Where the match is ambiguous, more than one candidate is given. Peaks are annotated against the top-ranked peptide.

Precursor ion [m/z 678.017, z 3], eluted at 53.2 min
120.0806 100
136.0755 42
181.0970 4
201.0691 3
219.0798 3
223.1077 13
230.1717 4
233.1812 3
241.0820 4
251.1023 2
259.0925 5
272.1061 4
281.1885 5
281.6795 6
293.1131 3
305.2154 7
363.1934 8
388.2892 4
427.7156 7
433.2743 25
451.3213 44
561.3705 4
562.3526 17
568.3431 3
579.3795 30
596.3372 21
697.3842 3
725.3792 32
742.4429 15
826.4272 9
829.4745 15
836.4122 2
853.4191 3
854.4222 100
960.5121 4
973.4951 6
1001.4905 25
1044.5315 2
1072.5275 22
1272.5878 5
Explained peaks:
| m/z | ion |
|---|---|
| 451.3213 | y1 +K[+304.2071] |
| 579.3795 | y2 +Q |
| 742.4429 | y3 +Y |
| 829.4745 | y4 +S |
| 960.5121 | y5 +M |
| 433.2743 | b1 +[+304.2071]-Q |
| 596.3372 | b2 +Y |
| 725.3792 | b3 +E |
| 854.4222 | b4 +E |
| 1001.4905 | b5 +F |
| 1072.5275 | b6 +A |
| 561.3705 | y2-H2O |
| 562.3526 | y2-NH3 |
| 281.6795 | y2-NH3++ |
| 836.4122 | b4-H2O |
| 1272.5878 | b8-H2O |
| 568.3431 | a2 |
| 697.3842 | a3 |
| 826.4272 | a4 |
| 973.4951 | a5 |
| 1044.5315 | a6 |
| 201.0691 | int. MS-H2O |
| 219.0798 | int. MS |
| 223.1077 | int. SY-CO |
| 241.0820 | int. EE-H2O |
| 251.1023 | int. SY |
| 259.0925 | int. EE |
| 293.1131 | int. YE |
| 120.0806 | imm F |
| 136.0755 | imm Y |
| 305.2154 | intact tag |
Assignment: [+304.2071]-QYEEFAMSYQK[+304.2071]
Assignment confidence: very strong
Modified residues: a TMTpro tag on the N-terminus and a TMTpro tag on K11 | Chemical formula: C80[13C]14H140N16[15N]4O27S | Share of listed intensity explained: 93% | Neutral mass: 2031.029 Da

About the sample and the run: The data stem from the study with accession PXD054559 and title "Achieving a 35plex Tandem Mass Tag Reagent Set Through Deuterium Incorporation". The analysed material came from Homo sapiens. The digestion used trypsin. The spectra were recorded with HCD fragmentation.